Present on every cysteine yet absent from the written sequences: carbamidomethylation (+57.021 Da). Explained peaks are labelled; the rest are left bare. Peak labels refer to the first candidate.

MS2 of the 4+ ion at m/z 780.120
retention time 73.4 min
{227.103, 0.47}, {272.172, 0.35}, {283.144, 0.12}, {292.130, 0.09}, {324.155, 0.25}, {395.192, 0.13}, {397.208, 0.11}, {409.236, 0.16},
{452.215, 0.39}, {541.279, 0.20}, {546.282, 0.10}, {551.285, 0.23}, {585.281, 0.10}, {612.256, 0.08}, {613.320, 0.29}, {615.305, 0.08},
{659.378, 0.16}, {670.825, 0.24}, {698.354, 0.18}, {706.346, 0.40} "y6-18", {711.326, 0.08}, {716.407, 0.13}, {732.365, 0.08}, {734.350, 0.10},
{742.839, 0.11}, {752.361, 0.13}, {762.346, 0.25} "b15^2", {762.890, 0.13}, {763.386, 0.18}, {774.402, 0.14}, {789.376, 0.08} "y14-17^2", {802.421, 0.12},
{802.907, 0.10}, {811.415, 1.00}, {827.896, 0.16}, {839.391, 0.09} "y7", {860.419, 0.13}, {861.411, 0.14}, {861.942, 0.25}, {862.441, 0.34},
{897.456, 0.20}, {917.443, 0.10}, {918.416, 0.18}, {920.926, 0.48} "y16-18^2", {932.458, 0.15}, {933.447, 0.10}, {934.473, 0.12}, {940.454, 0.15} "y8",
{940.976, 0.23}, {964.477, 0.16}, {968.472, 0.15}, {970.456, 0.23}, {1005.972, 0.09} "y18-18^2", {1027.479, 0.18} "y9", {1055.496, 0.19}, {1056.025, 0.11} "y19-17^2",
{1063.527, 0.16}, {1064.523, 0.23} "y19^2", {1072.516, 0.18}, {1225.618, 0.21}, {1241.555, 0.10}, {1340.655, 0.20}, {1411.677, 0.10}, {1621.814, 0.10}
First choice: EASESGPM(ox)KGVIGYTEEPLVSTDFISDSR (toss-up)
Neutral mass: 3116.451 Da

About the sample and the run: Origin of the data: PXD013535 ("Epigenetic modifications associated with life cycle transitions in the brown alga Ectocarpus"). The sample originates from Ectocarpus siliculosus. Conditions of this sample: strain: Ec32; material: histones from isolated nuclei; extract: acid-extracted histones, SDS-PAGE gel band, protease digest. Proteolysis was carried out with trypsin. Recorded with HCD fragmentation (instrument: Q Exactive HF-X).